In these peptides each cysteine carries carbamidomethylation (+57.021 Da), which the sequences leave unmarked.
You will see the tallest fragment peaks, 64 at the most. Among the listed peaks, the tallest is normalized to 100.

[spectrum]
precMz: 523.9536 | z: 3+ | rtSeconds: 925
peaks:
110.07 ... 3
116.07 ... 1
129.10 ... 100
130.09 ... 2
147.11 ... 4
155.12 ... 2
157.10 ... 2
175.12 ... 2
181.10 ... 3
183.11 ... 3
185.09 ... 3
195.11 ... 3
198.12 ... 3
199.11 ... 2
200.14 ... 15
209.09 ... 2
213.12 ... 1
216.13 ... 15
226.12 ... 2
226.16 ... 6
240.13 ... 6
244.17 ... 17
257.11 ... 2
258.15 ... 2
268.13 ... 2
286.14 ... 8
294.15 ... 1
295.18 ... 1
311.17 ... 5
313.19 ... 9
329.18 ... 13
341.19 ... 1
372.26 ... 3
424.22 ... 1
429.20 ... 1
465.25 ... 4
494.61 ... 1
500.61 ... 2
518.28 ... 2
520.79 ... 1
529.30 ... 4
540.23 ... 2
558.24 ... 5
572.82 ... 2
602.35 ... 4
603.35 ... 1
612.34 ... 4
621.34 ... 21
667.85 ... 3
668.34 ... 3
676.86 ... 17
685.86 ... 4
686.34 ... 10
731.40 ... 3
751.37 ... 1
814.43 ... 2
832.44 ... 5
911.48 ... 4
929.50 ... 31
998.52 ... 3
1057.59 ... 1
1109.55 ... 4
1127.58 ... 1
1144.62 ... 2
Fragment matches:
147.11: y1 +K
244.17: y2 +P
372.26: y3 +K
602.35: y5 +TE
731.40: y6 +E
832.44: y7 +T
929.50: y8 +P
465.25: y8^2
1057.59: y9 +K
529.30: y9^2
1144.62: y10 +S
572.82: y10^2
621.34: y11^2 +P
685.86: y12^2 +E
200.14: b2 +AK
329.18: b3 +E
129.10: y1-H2O
130.09: y1-NH3
226.16: y2-H2O
814.43: y7-H2O
911.48: y8-H2O
612.34: y11-H2O^2
676.86: y12-H2O^2
183.11: b2-NH3
311.17: b3-H2O
518.28: p-NH3^3
157.10: int(PS-CO)
181.10: int(PT-H2O)
185.09: int(PS)
198.12: int(SK-H2O)
199.11: int(PT)
216.13: int(SK)
240.13: int(KE-H2O)
258.15: int(KE)
295.18: int(PSK-H2O)
313.19: int(PSK)
429.20: int(PTET)
558.24: int(PTETE)
686.34: int(PTETEK)
Peptide: AKEPSKPTETEKPK
Match probability: 99%
Mods: none | Molecular formula: C68H116N18O24 | Precursor error: -1.3 ppm | Intensity explained: 86% | From protein: Neurofilament heavy polypeptide (Nefh, P19246) | Protein positions: 997-1010 | Protein's organism: Mus musculus | Observed mass: 1568.839 Da

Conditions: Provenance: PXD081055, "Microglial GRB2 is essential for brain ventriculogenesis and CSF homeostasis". Source species: Mus musculus. Sample details: material: whole brain; genotype: wild type (Grb2 fl/fl control). Digested with trypsin. Acquisition details: instrument Q Exactive Plus, fragmentation HCD.